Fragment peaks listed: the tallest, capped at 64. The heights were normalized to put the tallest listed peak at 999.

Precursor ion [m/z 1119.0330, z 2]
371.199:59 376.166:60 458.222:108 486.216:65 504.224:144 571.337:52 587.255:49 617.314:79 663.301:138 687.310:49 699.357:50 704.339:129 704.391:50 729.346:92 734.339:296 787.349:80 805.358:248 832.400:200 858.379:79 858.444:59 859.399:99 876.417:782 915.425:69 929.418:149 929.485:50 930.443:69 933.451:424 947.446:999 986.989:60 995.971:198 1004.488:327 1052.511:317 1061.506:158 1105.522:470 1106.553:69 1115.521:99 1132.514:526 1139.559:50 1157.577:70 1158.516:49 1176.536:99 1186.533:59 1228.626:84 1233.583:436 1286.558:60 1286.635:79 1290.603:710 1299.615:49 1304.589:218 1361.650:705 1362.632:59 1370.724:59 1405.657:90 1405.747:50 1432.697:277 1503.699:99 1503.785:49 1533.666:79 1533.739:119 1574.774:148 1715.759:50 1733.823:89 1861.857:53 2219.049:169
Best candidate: FTAEDVAAAAGGATATGASLQEID, probability 99%
Elemental formula: C94H149N25O38
Calculated mass: 2236.0495 Da
Precursor mass error: +0.9 ppm
Bond coverage: 15 of 23
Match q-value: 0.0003
Residues whose order the peaks leave open: F1-V6, G17-A18, E22-D24
Peak labels:
371.199 59 unassigned
376.166 60 y3
458.222 108 int(SLQE)
486.216 65 y4-H2O
504.224 144 y4
571.337 52 unassigned
587.255 49 unassigned
617.314 79 y5
663.301 138 b6
687.310 49 y6-NH3
699.357 50 unassigned
704.339 129 y6
704.391 50 unassigned
729.346 92 unassigned
734.339 296 b7
787.349 80 b8-H2O
805.358 248 b8
832.400 200 y8
858.379 79 unassigned
858.444 59 unassigned
859.399 99 unassigned
876.417 782 b9
915.425 69 y9-H2O
929.418 149 b10-H2O
929.485 50 unassigned
930.443 69 unassigned
933.451 424 y9
947.446 999 b10
986.989 60 unassigned
995.971 198 unassigned
1004.488 327 b11
1052.511 317 unassigned
1061.506 158 b12
1105.522 470 y11
1106.553 69 unassigned
1115.521 99 unassigned
1132.514 526 b13
1139.559 50 unassigned
1157.577 70 unassigned
1158.516 49 unassigned
1176.536 99 unassigned
1186.533 59 unassigned
1228.626 84 unassigned
1233.583 436 b14
1286.558 60 unassigned
1286.635 79 unassigned
1290.603 710 y14
1299.615 49 unassigned
1304.589 218 b15
1361.650 705 y15
1362.632 59 unassigned
1370.724 59 unassigned
1405.657 90 b16
1405.747 50 unassigned
1432.697 277 y16
1503.699 99 y17
1503.785 49 unassigned
1533.666 79 unassigned
1533.739 119 b18
1574.774 148 y18
1715.759 50 unassigned
1733.823 89 b20
1861.857 53 b21
2219.049 169 unassigned

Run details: The study asks how abscisic acid signalling through protein phosphorylation changes during after-ripening, when barley seed dormancy is lost. Phosphoproteomes of embryos from barley grains were compared. The sample: organism: Hordeum vulgare; material: seed embryo; extract: phosphopeptide enrichment (HAMMOC). Digest: trypsin. For these measurements the instrument was TripleTOF 5600.